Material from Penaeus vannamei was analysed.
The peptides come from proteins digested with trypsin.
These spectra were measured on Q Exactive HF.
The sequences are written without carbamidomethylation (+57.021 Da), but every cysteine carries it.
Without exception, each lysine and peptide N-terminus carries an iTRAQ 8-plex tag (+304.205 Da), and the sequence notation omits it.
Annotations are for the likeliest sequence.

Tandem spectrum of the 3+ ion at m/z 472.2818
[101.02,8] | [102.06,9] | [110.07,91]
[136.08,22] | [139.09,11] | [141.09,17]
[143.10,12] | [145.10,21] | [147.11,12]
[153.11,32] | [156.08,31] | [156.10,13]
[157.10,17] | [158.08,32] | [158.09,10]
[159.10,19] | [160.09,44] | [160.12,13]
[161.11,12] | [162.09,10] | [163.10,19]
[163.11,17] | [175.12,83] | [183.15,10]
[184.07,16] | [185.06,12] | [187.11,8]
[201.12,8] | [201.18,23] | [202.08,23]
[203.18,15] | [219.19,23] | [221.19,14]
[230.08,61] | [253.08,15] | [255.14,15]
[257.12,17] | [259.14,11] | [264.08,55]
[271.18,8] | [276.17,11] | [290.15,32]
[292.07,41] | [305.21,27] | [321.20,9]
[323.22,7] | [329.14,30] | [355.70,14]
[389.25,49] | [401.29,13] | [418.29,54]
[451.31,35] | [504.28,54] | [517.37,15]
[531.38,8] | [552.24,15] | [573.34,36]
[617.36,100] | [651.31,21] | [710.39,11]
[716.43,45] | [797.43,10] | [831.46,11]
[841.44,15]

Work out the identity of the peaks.
| m/z | ion |
|---|---|
| 175.12 | y1+ +R |
| 401.29 | y3+ +IL |
| 573.34 | y5+ +GD |
| 710.39 | y6+ +H |
| 355.70 | y6++ |
| 797.43 | y7+ +S |
| 418.29 | b1+ +L |
| 517.37 | b2+ +V |
| 158.09 | y1-NH3+ |
| 271.18 | y2-NH3+ |
| 110.07 | immonium H |

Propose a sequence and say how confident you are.
LVTSHGDILR [very strong]

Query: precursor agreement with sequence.
The error is -0.8 ppm relative to the theoretical m/z of 472.2822.

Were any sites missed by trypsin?
No missed sites.

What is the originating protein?
Golgi-specific brefeldin A-resistance guanine nucleotide exchange factor 1 (C7M84_003735, A0A423TMF9), residues 1026 to 1035.